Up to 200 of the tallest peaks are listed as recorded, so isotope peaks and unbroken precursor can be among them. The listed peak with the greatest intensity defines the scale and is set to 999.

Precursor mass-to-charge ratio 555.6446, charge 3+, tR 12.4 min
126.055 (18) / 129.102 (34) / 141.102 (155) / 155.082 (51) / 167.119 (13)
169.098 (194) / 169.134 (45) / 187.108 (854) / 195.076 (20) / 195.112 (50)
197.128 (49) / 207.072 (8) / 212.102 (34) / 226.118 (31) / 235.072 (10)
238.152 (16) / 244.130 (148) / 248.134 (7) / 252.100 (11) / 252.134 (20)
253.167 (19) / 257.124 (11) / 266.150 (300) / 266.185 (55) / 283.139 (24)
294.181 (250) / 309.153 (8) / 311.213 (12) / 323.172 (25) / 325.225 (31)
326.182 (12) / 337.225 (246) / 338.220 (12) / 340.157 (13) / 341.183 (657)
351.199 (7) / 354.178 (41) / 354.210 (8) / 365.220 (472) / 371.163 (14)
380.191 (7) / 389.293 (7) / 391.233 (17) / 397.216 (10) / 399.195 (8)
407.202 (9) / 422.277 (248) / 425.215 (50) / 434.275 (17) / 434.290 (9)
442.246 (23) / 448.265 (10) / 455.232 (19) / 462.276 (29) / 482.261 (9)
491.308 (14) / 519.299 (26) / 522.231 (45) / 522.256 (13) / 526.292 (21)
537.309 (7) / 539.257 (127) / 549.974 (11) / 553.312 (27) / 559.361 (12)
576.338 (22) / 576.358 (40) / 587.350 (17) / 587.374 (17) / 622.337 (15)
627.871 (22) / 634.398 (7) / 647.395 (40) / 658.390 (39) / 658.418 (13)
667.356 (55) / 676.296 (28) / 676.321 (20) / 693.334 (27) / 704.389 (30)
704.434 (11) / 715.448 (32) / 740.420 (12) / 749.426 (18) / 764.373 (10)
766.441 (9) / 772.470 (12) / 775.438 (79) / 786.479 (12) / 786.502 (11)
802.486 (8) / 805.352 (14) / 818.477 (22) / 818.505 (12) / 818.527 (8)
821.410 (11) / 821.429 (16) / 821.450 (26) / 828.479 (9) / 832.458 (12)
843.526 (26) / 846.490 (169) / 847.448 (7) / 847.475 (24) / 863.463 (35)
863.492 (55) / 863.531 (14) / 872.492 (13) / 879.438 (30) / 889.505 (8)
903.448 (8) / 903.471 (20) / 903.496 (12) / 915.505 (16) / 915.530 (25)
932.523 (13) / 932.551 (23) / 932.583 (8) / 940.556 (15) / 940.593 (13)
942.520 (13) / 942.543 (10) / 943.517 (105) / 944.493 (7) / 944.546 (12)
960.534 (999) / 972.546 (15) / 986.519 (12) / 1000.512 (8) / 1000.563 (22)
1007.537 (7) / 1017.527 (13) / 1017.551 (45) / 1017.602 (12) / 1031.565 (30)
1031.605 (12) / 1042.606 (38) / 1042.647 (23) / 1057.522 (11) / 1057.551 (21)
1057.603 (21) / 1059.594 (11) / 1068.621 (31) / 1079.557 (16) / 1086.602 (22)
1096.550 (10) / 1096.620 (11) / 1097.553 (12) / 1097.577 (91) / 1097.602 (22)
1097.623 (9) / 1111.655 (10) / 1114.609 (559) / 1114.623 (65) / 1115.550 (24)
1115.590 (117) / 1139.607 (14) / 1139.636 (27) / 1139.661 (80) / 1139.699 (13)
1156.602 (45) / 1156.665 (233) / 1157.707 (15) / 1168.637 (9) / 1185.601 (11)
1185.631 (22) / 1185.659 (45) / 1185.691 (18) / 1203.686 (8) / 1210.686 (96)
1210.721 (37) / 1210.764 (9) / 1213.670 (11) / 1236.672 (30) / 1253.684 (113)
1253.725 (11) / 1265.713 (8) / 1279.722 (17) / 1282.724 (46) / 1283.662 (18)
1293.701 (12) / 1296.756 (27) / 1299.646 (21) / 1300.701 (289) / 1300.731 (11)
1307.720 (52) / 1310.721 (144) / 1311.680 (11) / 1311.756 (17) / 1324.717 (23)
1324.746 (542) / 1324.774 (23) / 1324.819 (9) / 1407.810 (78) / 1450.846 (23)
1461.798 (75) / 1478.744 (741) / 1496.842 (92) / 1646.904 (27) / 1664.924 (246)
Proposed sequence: APPVPPVKPGAGAANPGPA
P(correct): 99%
Other contenders: none close
Formula: C76H121N21O21 | Monoisotopic mass: 1663.9046 Da | Mass error: +4.4 ppm | Organism: Homo sapiens | Measured neutral mass: 1663.912 Da | Stretches of unproven order: A1-P2, P6-V7, P9-G10, A11-G12, P18-A19
Peak annotations: 141.102 (a2), 169.098 (b2), 187.108 (y2), 226.118 (y3-H2O), 238.152 (a3), 244.130 (y3), 252.134 (PGP internal), 257.124 (AAN internal), 266.150 (b3), 283.139 (ANP internal), 294.181 (PPV internal), 323.172 (y4-H2O), 325.225 (PVK internal), 337.225 (a4), 341.183 (y4), 354.178 (AANP internal), 365.220 (b4), 391.233 (PPVP internal), 422.277 (PPVK internal), 425.215 (PGAGAA internal), 434.275 (a5), 455.232 (y5), 462.276 (b5), 526.292 (b12-NH3^2+), 549.974 (precursor-NH3^3+), 658.390 (b7), 786.479 (b8), 879.438 (y11), 940.556 (b10), 1007.537 (y12), 1068.621 (b12), 1139.661 (b13), 1210.686 (b14), 1283.662 (y15-NH3), 1300.701 (y15), 1307.720 (b15-NH3), 1324.746 (b15), 1461.798 (b17-NH3), 1496.842 (y17), 1664.924 (precursor)

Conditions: This one is from Homo sapiens. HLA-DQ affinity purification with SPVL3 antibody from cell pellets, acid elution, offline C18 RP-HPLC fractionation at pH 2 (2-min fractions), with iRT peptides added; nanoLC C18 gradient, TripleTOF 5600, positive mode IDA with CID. Sample conditions: run type: fraction series; strain: IHW09090; material: HLA-homozygous B lymphoblastoid cells; medium: RPMI with 15% fetal bovine serum and sodium pyruvate; extract: HLA-DQ-bound peptides (SPVL3 antibody affinity eluate); fraction: RP-HPLC fraction 17. Prep note: protease digestion skipped. Instrument used: TripleTOF 5600.